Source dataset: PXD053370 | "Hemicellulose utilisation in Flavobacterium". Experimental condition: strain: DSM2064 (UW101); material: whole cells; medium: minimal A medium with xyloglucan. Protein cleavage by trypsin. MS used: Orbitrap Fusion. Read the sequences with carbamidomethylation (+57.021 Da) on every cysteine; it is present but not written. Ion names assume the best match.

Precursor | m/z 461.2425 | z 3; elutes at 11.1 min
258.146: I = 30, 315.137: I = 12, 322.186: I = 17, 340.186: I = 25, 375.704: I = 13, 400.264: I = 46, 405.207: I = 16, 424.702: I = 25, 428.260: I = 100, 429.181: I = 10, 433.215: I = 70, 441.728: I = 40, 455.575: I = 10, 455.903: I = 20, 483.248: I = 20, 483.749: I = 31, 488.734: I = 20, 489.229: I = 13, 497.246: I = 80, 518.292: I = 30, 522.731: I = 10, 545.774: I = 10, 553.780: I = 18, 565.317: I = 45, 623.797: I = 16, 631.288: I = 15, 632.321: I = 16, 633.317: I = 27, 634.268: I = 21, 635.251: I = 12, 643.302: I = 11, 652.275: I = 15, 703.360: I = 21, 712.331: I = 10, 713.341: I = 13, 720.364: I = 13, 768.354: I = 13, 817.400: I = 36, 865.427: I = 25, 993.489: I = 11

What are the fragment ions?
632.32 is y5, 703.36 is y6 +A, 817.40 is y7 +N, 428.26 is b4, 565.32 is b5 +H, 340.19 is b6 2+ +N, 375.70 is b7 2+ +A, 865.43 is b8 +D, 433.22 is b8 2+, 993.49 is b9 +Q, 497.25 is b9 2+, 553.78 is b10 2+ +I, 258.15 is y2-H2O, 424.70 is b8-NH3 2+, 488.73 is b9-NH3 2+, 400.26 is a4, 455.58 is parent-NH3 3+

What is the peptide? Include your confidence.
  RASLHNADQIEK (confidence 99%)
Further peaks fit a co-eluting peptide: EHRDNPDLTER/3 at m/z 461.22, with 405.21 is y3, 518.29 is y4, 633.32 is y5, 652.28 is b5